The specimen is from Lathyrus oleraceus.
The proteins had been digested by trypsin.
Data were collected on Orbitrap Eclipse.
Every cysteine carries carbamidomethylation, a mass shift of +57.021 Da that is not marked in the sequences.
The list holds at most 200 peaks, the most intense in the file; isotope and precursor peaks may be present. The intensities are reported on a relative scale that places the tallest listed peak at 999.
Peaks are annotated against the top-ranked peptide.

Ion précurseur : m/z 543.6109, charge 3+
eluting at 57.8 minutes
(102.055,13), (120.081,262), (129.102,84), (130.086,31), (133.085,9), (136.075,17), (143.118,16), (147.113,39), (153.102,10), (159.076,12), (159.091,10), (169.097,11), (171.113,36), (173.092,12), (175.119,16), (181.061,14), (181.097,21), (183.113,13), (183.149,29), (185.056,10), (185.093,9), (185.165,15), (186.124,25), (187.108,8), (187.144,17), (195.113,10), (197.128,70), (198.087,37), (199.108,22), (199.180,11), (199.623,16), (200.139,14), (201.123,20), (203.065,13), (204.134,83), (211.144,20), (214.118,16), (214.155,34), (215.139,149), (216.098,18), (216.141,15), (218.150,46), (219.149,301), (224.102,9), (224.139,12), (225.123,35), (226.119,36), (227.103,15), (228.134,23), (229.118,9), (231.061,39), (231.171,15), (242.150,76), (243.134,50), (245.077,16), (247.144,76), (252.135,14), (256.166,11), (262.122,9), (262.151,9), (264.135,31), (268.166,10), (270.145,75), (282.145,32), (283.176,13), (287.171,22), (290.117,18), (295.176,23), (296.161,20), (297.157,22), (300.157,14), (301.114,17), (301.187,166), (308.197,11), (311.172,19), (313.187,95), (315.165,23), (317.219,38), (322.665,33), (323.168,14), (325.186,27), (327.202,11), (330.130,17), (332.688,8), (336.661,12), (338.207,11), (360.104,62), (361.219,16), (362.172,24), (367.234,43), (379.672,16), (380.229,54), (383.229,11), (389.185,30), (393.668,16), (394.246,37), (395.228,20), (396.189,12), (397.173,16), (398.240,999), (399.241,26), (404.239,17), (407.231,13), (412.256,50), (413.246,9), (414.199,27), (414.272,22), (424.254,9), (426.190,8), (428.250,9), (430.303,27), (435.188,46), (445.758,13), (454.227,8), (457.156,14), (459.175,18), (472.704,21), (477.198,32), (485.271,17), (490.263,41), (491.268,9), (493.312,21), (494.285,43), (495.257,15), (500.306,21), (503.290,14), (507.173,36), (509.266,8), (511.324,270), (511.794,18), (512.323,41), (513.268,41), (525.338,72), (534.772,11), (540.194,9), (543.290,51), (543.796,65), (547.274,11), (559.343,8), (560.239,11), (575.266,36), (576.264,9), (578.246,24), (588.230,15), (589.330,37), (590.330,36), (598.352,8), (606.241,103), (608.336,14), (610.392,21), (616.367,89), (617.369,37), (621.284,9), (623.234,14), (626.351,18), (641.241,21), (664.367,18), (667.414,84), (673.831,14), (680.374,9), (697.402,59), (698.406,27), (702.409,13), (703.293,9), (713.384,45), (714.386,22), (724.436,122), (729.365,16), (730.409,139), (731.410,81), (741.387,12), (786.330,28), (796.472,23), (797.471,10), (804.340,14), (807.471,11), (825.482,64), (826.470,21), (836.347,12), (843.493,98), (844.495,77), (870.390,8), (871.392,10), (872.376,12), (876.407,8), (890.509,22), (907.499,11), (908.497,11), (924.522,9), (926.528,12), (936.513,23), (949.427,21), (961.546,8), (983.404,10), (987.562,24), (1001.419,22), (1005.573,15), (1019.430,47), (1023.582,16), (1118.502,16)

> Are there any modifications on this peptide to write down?
No, none.

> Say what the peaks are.
147.11,y1
204.13,y2
301.19,y3
398.24,y4
199.62,y4 2+
511.32,y5
256.17,y5 2+
610.39,y6
667.41,y7
724.44,y8
825.48,y9
413.25,y9 2+
926.53,y10
1023.58,y11
247.14,b2
362.17,b3
477.20,b4
606.24,b5
703.29,b6
804.34,b7
1019.43,b10
1118.50,b11
129.10,y1-H2O
130.09,y1-NH3
186.12,y2-H2O
187.11,y2-NH3
283.18,y3-H2O
380.23,y4-H2O
807.47,y9-H2O
404.24,y9-H2O 2+
1005.57,y11-H2O
503.29,y11-H2O 2+
588.23,b5-H2O
786.33,b7-H2O
1001.42,b10-H2O
219.15,a2
578.25,a5
159.08,int. TG
171.11,int. PT-CO
181.10,int. PT-H2O
183.15,int. IP-CO
195.11,int. PP
198.09,int. TGG-H2O
199.11,int. PT
203.07,int. DD-CO
211.14,int. IP
214.12,int. GGV
216.10,int. TGG
227.10,int. EP
231.06,int. DD
245.08,int. DE
252.14,int. PPG
282.15,int. PTT-H2O
300.16,int. PTT
308.20,int. IPP
315.17,int. TGGV
327.20,int. GGVI
330.13,int. VDD
360.10,int. DDE
367.23,int. GVIP
414.20,int. PTTGG
457.16,int. DDEP
459.18,int. VDDE
513.27,int. PTTGGV
102.06,imm. E
120.08,imm. F
399.24,y4 isotope
512.32,y5 isotope

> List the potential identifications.
* FVDDEPTTGGVIPPGK - firm
Looks chimeric with: ELLNGELVAK/2 at m/z 543.31, with y2 218.15, b2 243.13, y3 317.22, y4 430.30, y5 559.34, y6 616.37, y7 730.41, y8 843.49